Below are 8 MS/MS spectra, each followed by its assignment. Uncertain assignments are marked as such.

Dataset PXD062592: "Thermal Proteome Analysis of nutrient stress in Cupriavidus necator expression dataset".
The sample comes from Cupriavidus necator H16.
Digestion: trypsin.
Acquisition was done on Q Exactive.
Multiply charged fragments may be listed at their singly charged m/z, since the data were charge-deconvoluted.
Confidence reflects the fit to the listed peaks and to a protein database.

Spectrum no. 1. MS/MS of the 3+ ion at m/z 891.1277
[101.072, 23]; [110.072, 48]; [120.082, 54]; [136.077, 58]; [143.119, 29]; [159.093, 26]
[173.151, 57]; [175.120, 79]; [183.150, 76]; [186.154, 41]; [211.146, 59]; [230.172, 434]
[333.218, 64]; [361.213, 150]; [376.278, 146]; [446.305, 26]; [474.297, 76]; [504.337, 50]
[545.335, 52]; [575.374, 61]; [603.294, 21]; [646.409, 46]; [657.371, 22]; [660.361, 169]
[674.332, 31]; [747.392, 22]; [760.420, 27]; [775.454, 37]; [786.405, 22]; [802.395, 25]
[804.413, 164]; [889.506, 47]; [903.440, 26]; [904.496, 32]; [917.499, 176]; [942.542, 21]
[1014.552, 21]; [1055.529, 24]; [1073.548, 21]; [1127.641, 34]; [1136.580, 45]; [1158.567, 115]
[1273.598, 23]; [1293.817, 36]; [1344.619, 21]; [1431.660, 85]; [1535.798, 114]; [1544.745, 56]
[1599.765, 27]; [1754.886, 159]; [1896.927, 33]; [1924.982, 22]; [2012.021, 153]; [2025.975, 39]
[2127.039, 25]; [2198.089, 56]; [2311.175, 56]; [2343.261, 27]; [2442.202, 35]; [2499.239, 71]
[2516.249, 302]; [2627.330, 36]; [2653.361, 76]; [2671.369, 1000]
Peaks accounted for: y1 at 376.278, y2 at 504.337, y3 at 575.374, y4 at 646.409, y5 at 775.454, y6 at 904.496, y8 at 1136.580, y9 at 1273.598, y10 at 1344.619, y11 at 1431.660, y12 at 1544.745, y14 at 1754.886, y16 at 1924.982, y17 at 2012.021, y18 at 2127.039, y19 at 2198.089, y20 at 2311.175, b1 at 361.213, b2 at 474.297, b3 at 545.335, b4 at 660.361, b5 at 747.392, b6 at 804.413, b7 at 917.499, b8 at 1014.552, b9 at 1127.641, b13 at 1535.798, b16 at 1896.927, b17 at 2025.975, y18-NH3++ at 1055.529, b6-H2O at 786.405, a1 at 333.218, a2 at 446.305, a7 at 889.506, prec at 2671.369, int LP-CO at 183.150, int LP at 211.146, imm Q at 101.072, intact tag at 230.172
Putative IDs:
1. [TMT6plex]-MLADSGLPIISADTMEEAAQK[TMT6plex] with a sodium ion in place of a proton (+21.982 Da); the site is not settled (confidence 90%)

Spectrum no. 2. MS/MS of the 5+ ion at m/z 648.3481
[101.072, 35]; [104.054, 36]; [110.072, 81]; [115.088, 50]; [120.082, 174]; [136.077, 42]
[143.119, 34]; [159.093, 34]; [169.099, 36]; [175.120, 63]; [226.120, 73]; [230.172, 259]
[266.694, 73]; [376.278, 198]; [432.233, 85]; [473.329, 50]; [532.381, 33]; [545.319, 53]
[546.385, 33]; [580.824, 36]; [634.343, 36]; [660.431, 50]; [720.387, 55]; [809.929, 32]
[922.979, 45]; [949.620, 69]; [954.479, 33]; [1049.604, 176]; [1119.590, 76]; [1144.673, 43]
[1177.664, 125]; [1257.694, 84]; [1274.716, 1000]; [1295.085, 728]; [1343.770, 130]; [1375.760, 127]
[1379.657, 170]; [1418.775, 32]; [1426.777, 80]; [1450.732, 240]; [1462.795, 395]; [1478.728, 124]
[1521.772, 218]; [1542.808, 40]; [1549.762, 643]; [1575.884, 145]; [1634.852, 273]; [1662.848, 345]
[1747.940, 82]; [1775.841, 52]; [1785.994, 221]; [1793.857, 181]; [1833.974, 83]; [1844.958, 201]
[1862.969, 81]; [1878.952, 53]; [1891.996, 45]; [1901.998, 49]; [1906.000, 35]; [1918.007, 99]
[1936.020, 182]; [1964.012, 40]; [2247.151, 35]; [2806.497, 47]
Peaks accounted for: none made
Putative IDs: unidentified

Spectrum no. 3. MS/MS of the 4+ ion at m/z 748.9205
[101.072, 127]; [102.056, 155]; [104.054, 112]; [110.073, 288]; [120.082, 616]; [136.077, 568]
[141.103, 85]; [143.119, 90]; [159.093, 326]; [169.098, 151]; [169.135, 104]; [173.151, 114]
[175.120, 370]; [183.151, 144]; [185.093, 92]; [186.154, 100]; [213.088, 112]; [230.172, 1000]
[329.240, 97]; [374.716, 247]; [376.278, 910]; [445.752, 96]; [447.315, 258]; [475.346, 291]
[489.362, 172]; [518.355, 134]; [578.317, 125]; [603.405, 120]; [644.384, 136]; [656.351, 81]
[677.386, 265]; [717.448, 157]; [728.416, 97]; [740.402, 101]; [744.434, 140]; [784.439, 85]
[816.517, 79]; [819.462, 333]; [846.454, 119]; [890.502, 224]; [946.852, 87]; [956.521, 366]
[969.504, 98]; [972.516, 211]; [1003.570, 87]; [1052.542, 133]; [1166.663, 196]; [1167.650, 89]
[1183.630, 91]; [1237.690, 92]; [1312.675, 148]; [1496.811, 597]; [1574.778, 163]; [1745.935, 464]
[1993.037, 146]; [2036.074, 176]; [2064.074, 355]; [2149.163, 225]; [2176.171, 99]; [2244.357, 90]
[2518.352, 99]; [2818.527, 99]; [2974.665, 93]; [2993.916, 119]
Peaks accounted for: y1 at 376.278, y2 at 475.346, y3 at 603.405, y4 at 717.448, y5 at 816.517, b1 at 329.240, b4 at 644.384, b14 at 1993.037, b15 at 2064.074, b19 at 2518.352, a15 at 2036.074, imm Q at 101.072, imm M at 104.054, imm H at 110.073, imm F at 120.082, intact tag at 230.172
Putative IDs:
1. [TMT6plex]-VLSDMAIHDK[TMT6plex]PAFAAIVNQVK[TMT6plex], carrying a calcium ion in place of two protons (+37.947 Da) at an undetermined site (confidence 90%)

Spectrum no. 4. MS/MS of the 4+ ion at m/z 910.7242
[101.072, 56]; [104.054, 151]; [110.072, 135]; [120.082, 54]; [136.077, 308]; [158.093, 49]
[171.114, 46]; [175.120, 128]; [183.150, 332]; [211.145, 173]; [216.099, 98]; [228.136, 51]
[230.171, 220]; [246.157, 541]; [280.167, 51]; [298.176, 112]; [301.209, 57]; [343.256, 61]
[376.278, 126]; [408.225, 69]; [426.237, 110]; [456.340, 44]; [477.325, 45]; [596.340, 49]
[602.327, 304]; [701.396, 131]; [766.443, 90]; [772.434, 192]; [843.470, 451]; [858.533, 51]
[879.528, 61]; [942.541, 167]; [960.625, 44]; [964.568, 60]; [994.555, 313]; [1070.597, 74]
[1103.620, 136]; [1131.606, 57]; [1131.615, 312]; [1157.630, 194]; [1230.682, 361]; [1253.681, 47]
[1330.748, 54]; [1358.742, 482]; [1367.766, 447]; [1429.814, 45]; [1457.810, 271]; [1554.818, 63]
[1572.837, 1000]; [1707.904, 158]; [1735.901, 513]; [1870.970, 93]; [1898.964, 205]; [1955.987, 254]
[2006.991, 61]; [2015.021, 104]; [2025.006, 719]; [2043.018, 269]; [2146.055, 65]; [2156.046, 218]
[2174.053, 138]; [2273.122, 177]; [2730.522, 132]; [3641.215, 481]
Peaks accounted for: y1 at 175.120, y2 at 246.157, y6 at 602.327, y7 at 701.396, y8 at 772.434, y9 at 843.470, y10 at 942.541, y11 at 1070.597, y12 at 1157.630, y14 at 1367.766, b1 at 301.209, b3 at 596.340, b5 at 766.443, b6 at 879.528, b7 at 994.555, b8 at 1131.615, b9 at 1230.682, b10 at 1358.742, b11 at 1457.810, b12 at 1572.837, b13 at 1735.901, b14 at 1898.964, b15 at 1955.987, b16 at 2043.018, b17 at 2174.053, b18 at 2273.122, y1-NH3 at 158.093, y13-NH3 at 1253.681, b12-H2O at 1554.818, b16-H2O at 2025.006, b17-H2O at 2156.046, a8 at 1103.620, a10 at 1330.748, a11 at 1429.814, a13 at 1707.904, a14 at 1870.970, a16 at 2015.021, a17 at 2146.055, int GL at 171.114, int PI-CO at 183.150, int PI at 211.145, int SQ at 216.099, int VQ at 228.136, int PIS-H2O at 280.167, int PIS at 298.176, int PISQ at 426.237, imm Q at 101.072, imm M at 104.054, imm H at 110.072, imm Y at 136.077, intact tag at 230.171
Putative IDs:
1. [TMT6plex]-AH[Carbamidomethyl]TGLLDHVQVDYYGSMVPISQVAAVGLADAR (confidence 70%)

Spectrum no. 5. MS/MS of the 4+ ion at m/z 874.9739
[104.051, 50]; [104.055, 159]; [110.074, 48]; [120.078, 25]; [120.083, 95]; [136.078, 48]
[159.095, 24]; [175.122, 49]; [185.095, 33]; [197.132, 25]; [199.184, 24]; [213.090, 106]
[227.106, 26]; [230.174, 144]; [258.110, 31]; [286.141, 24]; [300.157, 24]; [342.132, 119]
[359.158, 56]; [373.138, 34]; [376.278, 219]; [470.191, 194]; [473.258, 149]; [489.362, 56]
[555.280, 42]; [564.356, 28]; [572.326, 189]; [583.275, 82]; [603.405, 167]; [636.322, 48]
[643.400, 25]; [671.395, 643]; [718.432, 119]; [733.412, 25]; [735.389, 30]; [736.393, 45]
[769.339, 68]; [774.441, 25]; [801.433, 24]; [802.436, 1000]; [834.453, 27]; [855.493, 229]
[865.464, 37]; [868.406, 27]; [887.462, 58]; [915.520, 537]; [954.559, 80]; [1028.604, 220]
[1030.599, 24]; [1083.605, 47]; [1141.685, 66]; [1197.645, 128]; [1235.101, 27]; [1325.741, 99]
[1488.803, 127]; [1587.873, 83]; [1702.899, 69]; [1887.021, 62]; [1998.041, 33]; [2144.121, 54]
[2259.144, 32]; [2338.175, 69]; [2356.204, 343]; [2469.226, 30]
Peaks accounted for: y1 at 376.278, y2 at 489.362, y3 at 603.405, y4 at 718.432, y5 at 855.493, y6 at 954.559, y7 at 1083.605, y8 at 1197.645, imm M at 104.051, imm H at 110.074, imm Y at 136.078
Putative IDs:
1. GADVVMILLPDEQIADVYK[TMT6plex]NEVHDNIK[TMT6plex] (confidence 90%)
Elemental formula: C150[13C]8H256N36[15N]2O48S
Theoretical neutral mass: 3495.8689 Da
Backbone bonds with an ion: 8 of 26
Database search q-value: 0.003

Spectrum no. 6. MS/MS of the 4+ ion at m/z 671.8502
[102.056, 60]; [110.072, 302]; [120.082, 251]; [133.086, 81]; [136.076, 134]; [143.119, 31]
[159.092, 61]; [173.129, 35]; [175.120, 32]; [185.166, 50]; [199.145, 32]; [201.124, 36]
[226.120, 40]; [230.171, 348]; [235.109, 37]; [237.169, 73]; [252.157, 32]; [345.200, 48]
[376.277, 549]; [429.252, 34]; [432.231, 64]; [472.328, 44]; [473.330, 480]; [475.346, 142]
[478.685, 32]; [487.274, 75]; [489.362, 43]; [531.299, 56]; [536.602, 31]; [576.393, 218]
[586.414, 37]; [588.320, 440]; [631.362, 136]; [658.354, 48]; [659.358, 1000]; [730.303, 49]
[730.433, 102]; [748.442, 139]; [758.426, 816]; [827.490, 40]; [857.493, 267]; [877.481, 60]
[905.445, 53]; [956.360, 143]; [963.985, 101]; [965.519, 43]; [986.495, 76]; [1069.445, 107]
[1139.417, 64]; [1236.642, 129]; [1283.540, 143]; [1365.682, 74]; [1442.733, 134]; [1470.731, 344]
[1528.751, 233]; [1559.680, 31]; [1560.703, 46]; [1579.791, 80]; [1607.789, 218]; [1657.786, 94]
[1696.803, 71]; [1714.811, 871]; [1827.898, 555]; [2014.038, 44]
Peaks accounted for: y1 at 376.277, y2 at 475.346, y3 at 576.393, y5 at 748.442, y6 at 877.481, y10 at 1365.682, y11 at 1528.751, y12 at 1657.786, y13 at 1714.811, y14 at 1827.898, y15++ at 963.985, b1 at 345.200, b2 at 432.231, b3 at 531.299, b4 at 588.320, b5 at 659.358, b6 at 758.426, b7 at 857.493, b12 at 1470.731, b13 at 1607.789, y5-H2O at 730.433, y13-H2O at 1696.803, y14-H2O++ at 905.445, a5 at 631.362, a12 at 1442.733, a13 at 1579.791, int IS-CO at 173.129, int VV at 199.145, int IS at 201.124, imm E at 102.056, imm H at 110.072, imm Y at 136.076, intact tag at 230.171
Putative IDs:
1. [TMT6plex]-DSVGAVVLGEYEHISEGDTVK[TMT6plex] with a sodium ion in place of a proton (+21.982 Da) (unlocalised) (confidence 90%)

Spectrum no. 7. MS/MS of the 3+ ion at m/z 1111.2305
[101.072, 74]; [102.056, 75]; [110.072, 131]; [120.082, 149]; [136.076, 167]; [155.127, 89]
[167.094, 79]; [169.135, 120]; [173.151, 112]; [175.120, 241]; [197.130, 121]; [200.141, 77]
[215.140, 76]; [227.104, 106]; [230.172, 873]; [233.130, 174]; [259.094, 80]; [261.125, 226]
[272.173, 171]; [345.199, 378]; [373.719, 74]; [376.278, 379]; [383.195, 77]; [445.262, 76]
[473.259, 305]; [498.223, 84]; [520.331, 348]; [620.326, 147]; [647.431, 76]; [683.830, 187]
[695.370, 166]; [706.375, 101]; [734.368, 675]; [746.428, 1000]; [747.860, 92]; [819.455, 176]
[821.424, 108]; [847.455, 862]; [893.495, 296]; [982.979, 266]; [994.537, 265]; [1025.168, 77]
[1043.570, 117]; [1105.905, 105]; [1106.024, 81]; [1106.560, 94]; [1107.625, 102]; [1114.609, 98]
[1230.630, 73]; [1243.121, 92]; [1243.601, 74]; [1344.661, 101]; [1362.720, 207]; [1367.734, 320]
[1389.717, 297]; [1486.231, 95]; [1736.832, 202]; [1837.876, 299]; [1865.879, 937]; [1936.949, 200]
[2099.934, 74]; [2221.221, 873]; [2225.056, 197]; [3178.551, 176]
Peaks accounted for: y1 at 376.278, y3 at 520.331, y5 at 746.428, y5++ at 373.719, y6 at 893.495, y7 at 994.537, y8 at 1107.625, y10 at 1367.734, y20++ at 1243.121, b1 at 345.199, b2 at 473.259, b3 at 620.326, b4 at 734.368, b5 at 847.455, b7 at 1043.570, b8 at 1114.609, b13 at 1736.832, b14 at 1865.879, b17 at 2225.056, a2 at 445.262, a4 at 706.375, a5 at 819.455, a14 at 1837.876, int PV-CO at 169.135, int PV at 197.130, int IT at 215.140, int PE at 227.104, int PY-CO at 233.130, int EE at 259.094, int PY at 261.125, imm Q at 101.072, imm E at 102.056, imm F at 120.082, imm Y at 136.076, intact tag at 230.172
Putative IDs:
1. [TMT6plex]-DQFNLPVADDQLEEVPYITFPEGSK[TMT6plex] + a sodium ion in place of a proton (+21.982 Da) (site open) (confidence 60%)
2. [TMT6plex]-DQFNIPVADDQLEEVPYITFPEGSK[TMT6plex] plus a sodium ion in place of a proton (+21.982 Da), site not determined (confidence 30%)
The sequence fits with Ile and with Leu.

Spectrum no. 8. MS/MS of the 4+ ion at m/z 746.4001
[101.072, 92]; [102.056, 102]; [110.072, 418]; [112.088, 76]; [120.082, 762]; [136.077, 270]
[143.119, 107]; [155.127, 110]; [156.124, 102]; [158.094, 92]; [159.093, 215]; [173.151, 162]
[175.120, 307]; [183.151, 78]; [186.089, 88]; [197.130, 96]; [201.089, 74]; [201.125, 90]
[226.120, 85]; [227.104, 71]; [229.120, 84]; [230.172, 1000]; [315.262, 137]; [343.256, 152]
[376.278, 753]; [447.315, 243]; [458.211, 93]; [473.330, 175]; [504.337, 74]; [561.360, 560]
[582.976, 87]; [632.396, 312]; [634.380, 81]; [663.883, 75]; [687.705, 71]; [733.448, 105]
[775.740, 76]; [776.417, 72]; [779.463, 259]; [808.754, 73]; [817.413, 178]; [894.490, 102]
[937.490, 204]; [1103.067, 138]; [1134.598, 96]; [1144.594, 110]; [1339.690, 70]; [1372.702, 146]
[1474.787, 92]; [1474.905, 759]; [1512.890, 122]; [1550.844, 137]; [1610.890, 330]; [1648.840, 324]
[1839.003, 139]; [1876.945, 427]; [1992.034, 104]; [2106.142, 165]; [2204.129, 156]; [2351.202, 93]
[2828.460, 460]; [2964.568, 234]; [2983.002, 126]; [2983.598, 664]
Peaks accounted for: y1 at 376.278, y2 at 447.315, y3 at 504.337, y4 at 561.360, y5 at 632.396, y6 at 779.463, y7 at 894.490, y11 at 1372.702, b1 at 343.256, b10 at 1610.890, b12 at 1876.945, b15 at 2204.129, b16 at 2351.202, a1 at 315.262, int AGG at 186.089, int FK[TMT6plex]E at 634.380, imm E at 102.056, imm F at 120.082, imm Y at 136.077, intact tag at 230.172
Putative IDs:
1. [TMT6plex]-LGYFK[TMT6plex]EEGLDVEIVDFAGGAK[TMT6plex] and a calcium ion in place of two protons (+37.947 Da), position not fixed by the fragments (confidence 90%)